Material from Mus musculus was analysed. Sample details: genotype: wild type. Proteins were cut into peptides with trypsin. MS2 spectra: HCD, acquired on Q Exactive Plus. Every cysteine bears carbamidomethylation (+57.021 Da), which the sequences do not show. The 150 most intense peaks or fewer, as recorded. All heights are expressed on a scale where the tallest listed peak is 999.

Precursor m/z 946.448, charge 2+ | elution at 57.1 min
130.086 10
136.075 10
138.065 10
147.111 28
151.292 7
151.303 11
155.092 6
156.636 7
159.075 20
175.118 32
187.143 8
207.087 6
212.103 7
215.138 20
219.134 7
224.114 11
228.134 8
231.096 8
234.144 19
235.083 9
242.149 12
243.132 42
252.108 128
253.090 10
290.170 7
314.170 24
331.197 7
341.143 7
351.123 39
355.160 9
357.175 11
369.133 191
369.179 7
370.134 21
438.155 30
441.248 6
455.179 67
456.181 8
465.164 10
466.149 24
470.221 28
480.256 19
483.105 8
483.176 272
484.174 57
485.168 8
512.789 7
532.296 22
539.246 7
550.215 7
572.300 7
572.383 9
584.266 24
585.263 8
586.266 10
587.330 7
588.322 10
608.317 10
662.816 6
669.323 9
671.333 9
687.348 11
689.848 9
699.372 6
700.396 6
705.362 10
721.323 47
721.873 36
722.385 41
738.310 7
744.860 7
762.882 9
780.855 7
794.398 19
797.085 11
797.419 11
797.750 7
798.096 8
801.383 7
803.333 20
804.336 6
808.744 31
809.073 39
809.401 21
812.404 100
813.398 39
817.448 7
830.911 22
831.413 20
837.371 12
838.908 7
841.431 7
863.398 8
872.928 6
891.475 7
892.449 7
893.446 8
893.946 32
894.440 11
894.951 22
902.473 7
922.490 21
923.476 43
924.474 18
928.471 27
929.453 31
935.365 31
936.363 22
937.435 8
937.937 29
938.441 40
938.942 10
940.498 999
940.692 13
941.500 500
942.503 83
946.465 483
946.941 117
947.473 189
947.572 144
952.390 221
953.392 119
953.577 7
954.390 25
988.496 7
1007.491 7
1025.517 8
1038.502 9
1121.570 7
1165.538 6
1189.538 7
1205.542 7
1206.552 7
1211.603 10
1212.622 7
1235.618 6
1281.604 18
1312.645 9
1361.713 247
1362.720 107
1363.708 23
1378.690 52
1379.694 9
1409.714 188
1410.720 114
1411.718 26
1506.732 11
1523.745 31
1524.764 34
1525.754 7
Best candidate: CAHNPTGVDPRPEQWK
Est. probability: 0.90
Other candidates: none
Chemical formula: C81H122N26O25S | Matched intensity: 57% | Order not fixed by the main ion series: C1-A2, P5-T6, G7-V8, P10-R11, P12-W15
Identified fragments: 147.11: y1 | 687.35: y5 | 940.50: y7 | 1211.60: y10 | 1409.71: y12 | 705.36: y12 2+ | 1523.75: y13 | 830.91: y14 2+ | 369.13: b3 | 483.18: b4 | 837.37: b8 | 952.39: b9 | 1205.54: b11 | 130.09: y1-NH3 | 922.49: y7-H2O | 923.48: y7-NH3 | 1038.50: y8-NH3 | 1506.73: y13-NH3 | 351.12: b3-H2O | 465.16: b4-H2O | 466.15: b4-NH3 | 935.37: b9-NH3 | 341.14: a3 | 455.18: a4 | 937.44: prec-H2O 2+ | 937.94: prec-NH3 2+ | 159.08: internal TG | 212.10: internal NP | 224.11: internal HN-CO | 252.11: internal HN | 355.16: internal PEQ | 369.18: internal GVDP | 470.22: internal PTGVD | 480.26: internal PRPE | 608.32: internal PRPEQ | 794.40: internal PRPEQW | 370.13: b3 isotope | 456.18: a4 isotope | 831.41: y14 2+ isotope | 924.47: y7-NH3 isotope | 936.36: b9-NH3 isotope | 938.44: prec-NH3 2+ isotope | 938.94: prec-NH3 2+ 2nd isotope | 941.50: y7 isotope | 942.50: y7 2nd isotope | 953.39: b9 isotope | 954.39: b9 2nd isotope | 1206.55: b11 isotope | 1410.72: y12 isotope | 1411.72: y12 2nd isotope